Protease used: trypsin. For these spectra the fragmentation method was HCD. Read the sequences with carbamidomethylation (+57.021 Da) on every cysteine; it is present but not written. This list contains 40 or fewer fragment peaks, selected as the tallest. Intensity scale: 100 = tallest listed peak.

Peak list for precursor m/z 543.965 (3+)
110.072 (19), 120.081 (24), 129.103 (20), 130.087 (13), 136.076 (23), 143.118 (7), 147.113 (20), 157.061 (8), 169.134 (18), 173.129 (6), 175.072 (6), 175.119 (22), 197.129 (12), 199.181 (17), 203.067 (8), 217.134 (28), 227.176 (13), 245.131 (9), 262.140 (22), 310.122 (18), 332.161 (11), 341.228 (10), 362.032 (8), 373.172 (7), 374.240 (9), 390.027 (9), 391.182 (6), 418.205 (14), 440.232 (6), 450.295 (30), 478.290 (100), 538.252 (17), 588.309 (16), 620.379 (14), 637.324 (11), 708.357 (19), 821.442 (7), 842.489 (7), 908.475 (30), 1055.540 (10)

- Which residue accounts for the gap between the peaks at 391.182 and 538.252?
  A residue mass of 147.068, that of phenylalanine (F), matches the observed gap of 147.070.

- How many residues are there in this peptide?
  14 residues.

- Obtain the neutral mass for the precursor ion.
  In daltons, 1628.873, from (m/z − 1.00728) × 3.

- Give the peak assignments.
  110.072  immonium H
120.081  immonium F
129.103  y1-H2O
130.087  y1-NH3
147.113  y1
262.140  y2
332.161  internal PFS
341.228  b3
373.172  y3-H2O
391.182  y3
450.295  a4
478.290  b4
538.252  y4
637.324  y5
708.357  y6
821.442  y7
908.475  y8
1055.540  y9

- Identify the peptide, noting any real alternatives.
  RLAHPFSLAVFEDK
How sure: 99%